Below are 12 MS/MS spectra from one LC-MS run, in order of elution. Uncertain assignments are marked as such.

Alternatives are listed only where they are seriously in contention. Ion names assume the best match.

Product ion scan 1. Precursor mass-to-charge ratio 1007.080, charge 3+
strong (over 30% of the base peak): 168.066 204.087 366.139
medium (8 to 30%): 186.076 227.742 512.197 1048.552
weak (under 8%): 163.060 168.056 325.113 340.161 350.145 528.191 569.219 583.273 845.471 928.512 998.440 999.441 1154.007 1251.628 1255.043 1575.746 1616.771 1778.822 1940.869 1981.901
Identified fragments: none
Peptide candidates: unknown

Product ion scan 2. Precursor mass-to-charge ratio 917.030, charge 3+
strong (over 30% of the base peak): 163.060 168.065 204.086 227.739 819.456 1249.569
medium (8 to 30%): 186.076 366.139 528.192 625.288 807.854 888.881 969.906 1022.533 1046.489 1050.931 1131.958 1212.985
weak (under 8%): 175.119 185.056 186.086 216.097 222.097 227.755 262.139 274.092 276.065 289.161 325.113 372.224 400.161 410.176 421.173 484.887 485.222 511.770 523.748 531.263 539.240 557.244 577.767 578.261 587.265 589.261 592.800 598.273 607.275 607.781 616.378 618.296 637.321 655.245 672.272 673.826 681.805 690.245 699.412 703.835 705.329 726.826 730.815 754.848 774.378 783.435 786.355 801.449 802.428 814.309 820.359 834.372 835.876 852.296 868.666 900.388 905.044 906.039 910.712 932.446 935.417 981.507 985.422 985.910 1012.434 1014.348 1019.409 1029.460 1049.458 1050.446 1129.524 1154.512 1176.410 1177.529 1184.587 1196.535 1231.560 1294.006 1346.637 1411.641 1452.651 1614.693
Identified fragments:
262.139,y2
637.321,y5
774.378,y6
932.446,y8
410.176,b4
557.244,b5
672.272,b6
900.388,b8
539.240,b5-H2O
655.245,b6-NH3
168.065,HexNAc-2H2O
186.076,HexNAc-H2O
204.086,HexNAc
366.139,HexHexNAc
484.887,Y2^3+
523.748,Y0^2+
528.192,Hex2HexNAc
625.288,Y1^2+
726.826,Y2^2+
807.854,Y3^2+
888.881,Y4^2+
969.906,Y5^2+
1046.489,Y0
1249.569,Y1
1452.651,Y2
1614.693,Y3
400.161,internal HFD
485.222,Y2^3+ 13C
Peptide candidates:
  N(+1702.58)GTHFDIDK	good, 90%
Share of listed intensity explained: 44%
Stretches of unproven order: G2-T3

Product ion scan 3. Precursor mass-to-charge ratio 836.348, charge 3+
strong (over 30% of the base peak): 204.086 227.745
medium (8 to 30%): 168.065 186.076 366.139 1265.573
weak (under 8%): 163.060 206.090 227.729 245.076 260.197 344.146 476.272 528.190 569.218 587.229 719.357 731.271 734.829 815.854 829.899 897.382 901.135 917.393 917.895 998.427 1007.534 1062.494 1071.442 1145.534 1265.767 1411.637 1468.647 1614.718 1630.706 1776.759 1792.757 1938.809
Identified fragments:
260.197,y2
476.272,y4
719.357,y6
245.076,b2
344.146,b3
587.229,b5
569.218,b5-H2O
168.065,HexNAc-2H2O
186.076,HexNAc-H2O
204.086,HexNAc
366.139,HexHexNAc
528.190,Hex2HexNAc
734.829,Y2^2+
815.854,Y3^2+
1062.494,Y0
1265.573,Y1
1411.637,Y1+Fuc
1468.647,Y2
1614.718,Y2+Fuc
1630.706,Y3
1792.757,Y4
Peptide candidates:
  DEVN(+1444.53)ETDLK	good, 90%
Share of listed intensity explained: 76%
Stretches of unproven order: D1-E2, N4-E5, T6-D7, L8-K9

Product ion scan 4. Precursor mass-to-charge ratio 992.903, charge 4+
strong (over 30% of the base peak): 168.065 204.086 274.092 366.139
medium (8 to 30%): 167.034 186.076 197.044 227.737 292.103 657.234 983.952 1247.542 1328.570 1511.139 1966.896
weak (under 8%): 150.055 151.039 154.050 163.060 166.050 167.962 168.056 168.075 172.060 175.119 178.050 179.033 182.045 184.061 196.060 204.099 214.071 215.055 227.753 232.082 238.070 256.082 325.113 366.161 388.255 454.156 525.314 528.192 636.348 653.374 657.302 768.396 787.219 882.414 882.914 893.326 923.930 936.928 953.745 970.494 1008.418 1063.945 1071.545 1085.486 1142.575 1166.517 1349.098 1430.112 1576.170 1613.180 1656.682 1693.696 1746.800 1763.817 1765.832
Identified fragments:
388.255,y4
525.314,y5
653.374,y6
768.396,y7
970.494,y9
1071.545,y10
1142.575,y11
636.348,y6-NH3
168.065,HexNAc-2H2O
186.076,HexNAc-H2O
204.086,HexNAc
274.092,NeuAc-H2O
292.103,NeuAc
366.139,HexHexNAc
528.192,Hex2HexNAc
657.234,HexHexNAcNeuAc
882.414,Y0^2+
983.952,Y1^2+
1085.486,Y2^2+
1166.517,Y3^2+
1247.542,Y4^2+
1328.570,Y5^2+
1763.817,Y0
1966.896,Y1
882.914,Y0^2+ 13C
Peptide candidates:
  DAGYTN(+2204.77)ATTTDQHGLAK	good, 90%
Share of listed intensity explained: 74%
Stretches of unproven order: D1-N6, G14-K17

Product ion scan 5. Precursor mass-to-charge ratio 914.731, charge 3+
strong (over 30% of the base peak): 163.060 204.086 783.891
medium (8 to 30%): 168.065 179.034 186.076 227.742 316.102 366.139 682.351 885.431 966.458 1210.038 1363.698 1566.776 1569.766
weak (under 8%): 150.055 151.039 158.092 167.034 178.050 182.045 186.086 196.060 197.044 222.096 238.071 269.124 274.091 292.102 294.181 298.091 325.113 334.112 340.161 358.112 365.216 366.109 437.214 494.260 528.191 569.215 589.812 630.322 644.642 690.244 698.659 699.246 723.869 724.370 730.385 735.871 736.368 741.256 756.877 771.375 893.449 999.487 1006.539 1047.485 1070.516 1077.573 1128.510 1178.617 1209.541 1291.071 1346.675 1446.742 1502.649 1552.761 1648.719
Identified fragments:
294.181,y2
365.216,y3
494.260,y4
730.385,y6
893.449,y7
1006.539,y8
1077.573,y9
1178.617,y10
589.812,y10^2+
186.086,b2
771.375,b7
999.487,b9
1070.516,b10
269.124,b3-H2O
340.161,b4-H2O
158.092,a2
168.065,HexNAc-2H2O
186.076,HexNAc-H2O
204.086,HexNAc
366.139,HexHexNAc
528.191,Hex2HexNAc
644.642,Y3^3+
682.351,Y0^2+
698.659,Y4^3+
783.891,Y1^2+
885.431,Y2^2+
966.458,Y3^2+
1047.485,Y4^2+
1128.510,Y5^2+
1363.698,Y0
1566.776,Y1
437.214,internal HVEA
Peptide candidates:
  NATALYHVEAFK with an N-glycan of about 1378 Da, composition not settled	good, 90%

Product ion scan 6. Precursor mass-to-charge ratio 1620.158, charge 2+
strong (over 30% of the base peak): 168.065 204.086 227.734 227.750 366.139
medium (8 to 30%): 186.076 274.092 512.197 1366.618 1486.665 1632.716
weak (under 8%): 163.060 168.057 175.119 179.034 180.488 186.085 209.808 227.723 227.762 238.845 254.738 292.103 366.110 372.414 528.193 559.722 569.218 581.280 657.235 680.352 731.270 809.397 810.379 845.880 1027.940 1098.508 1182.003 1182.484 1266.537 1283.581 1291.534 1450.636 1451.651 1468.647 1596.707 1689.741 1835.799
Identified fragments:
175.119,y1
581.280,y4
680.352,y5
809.397,y6
1098.508,y9
186.085,b2
168.065,HexNAc-2H2O
186.076,HexNAc-H2O
204.086,HexNAc
366.139,HexHexNAc
512.197,HexHexNAcFuc
528.193,Hex2HexNAc
1283.581,Y0
1486.665,Y1
1632.716,Y1+Fuc
1689.741,Y2
1835.799,Y2+Fuc
Peptide candidates:
  NATGMEVGWYR plus an N-glycan near 1956 Da; its composition is open	good, 90%

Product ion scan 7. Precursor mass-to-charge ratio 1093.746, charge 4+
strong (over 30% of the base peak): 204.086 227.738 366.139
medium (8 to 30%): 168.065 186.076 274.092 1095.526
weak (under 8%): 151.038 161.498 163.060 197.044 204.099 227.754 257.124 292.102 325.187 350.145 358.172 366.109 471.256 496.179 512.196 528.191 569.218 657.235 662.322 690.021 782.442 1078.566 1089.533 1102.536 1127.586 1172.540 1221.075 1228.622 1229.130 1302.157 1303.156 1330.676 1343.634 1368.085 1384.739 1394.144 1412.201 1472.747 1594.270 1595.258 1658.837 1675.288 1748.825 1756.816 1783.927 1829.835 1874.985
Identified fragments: none
Peptide candidates: not identified

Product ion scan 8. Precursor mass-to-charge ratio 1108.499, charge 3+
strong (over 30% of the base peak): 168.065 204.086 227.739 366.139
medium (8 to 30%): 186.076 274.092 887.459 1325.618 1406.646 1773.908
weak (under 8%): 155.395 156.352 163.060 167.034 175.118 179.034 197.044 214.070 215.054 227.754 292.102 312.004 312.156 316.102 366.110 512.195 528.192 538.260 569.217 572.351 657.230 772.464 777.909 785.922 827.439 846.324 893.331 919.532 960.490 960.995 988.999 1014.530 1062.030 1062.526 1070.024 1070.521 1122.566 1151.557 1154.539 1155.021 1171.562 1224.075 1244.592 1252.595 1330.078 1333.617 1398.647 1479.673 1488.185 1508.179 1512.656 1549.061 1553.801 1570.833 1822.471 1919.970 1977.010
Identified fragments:
175.118,y1
572.351,y5
772.464,y7
919.532,y8
538.260,b5
312.156,b3-H2O
168.065,HexNAc-2H2O
186.076,HexNAc-H2O
204.086,HexNAc
366.139,HexHexNAc
512.195,HexHexNAcFuc
528.192,Hex2HexNAc
785.922,Y0^2+
887.459,Y1^2+
960.490,Y1+Fuc^2+
988.999,Y2^2+
1062.030,Y2+Fuc^2+
1070.024,Y3^2+
1570.833,Y0
1773.908,Y1
1919.970,Y1+Fuc
960.995,Y1+Fuc^2+ 13C
1062.526,Y2+Fuc^2+ 13C
1070.521,Y3^2+ 13C
Peptide candidates:
  VETAHNFTVLGNLR carrying about 1753 Da of N-glycan of unsettled composition	good, 90%

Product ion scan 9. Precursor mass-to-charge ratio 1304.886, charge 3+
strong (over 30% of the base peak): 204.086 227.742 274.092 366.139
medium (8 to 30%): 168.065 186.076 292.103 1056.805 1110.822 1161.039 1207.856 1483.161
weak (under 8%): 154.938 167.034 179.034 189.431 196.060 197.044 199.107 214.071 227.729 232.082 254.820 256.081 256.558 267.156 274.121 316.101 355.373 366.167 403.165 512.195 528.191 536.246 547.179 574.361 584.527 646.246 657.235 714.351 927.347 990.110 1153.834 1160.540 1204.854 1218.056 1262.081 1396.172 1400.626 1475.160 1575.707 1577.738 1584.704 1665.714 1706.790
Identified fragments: none
Peptide candidates: not identified

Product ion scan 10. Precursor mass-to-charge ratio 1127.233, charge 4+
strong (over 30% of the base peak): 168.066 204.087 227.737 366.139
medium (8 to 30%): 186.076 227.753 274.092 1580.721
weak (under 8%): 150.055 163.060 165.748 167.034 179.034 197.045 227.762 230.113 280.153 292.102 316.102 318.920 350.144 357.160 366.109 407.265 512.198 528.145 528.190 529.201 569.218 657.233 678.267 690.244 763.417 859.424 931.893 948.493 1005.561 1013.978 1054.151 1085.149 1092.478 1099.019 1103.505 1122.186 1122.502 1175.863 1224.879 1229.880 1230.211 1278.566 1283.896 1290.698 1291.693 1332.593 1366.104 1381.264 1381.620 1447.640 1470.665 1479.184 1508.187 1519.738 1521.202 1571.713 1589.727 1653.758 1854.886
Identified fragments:
407.265,y3
763.417,y6
948.493,y8
1519.738,y13
1854.886,y16
1013.978,y18^2+
1099.019,y20^2+
230.113,b2
168.066,HexNAc-2H2O
186.076,HexNAc-H2O
204.087,HexNAc
274.092,NeuAc-H2O
292.102,NeuAc
366.139,HexHexNAc
528.190,Hex2HexNAc
657.233,HexHexNAcNeuAc
1054.151,Y1^3+
1175.863,Y3^3+
1229.880,Y4^3+
1283.896,Y5^3+
1479.184,Y0^2+
1580.721,Y1^2+
357.160,internal PC(+57.02)V
1230.211,Y4^3+ 13C
Peptide candidates:
  TQLGNC(+57.02)SGIGDPTHYGYSTGQPC(+57.02)VFIK with an N-glycan of about 1549 Da, composition not settled	good, 90%

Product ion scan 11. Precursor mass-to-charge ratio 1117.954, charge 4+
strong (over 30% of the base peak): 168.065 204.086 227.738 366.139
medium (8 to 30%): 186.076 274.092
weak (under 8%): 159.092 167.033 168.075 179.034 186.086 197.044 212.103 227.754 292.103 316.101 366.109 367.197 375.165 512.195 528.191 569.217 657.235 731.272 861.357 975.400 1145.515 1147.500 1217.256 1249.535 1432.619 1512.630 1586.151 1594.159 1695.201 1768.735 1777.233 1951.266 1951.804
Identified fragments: none
Peptide candidates: unassigned

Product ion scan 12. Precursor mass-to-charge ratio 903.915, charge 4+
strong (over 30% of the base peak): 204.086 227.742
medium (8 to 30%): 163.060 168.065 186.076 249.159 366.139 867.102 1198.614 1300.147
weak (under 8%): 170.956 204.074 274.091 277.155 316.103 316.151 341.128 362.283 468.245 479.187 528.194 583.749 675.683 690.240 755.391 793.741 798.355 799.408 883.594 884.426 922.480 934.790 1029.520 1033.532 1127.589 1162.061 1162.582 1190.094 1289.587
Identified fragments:
468.245,y4
755.391,y7
884.426,y8
277.155,b2
1127.589,b9
1198.614,b10
249.159,a2
168.065,HexNAc-2H2O
186.076,HexNAc-H2O
204.086,HexNAc
366.139,HexHexNAc
528.194,Hex2HexNAc
799.408,Y0^3+
867.102,Y1^3+
934.790,Y2^3+
1300.147,Y1^2+
Peptide candidates:
  YIITWDHVVALSN(+1216.42)ESTVTGYK	good, 90%
Share of listed intensity explained: 56%
Stretches of unproven order: Y1-I2, I3-V9, L11-N13, S15-V17, T18-K21

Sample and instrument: Cleavage enzyme: trypsin. Fragmentation = HCD.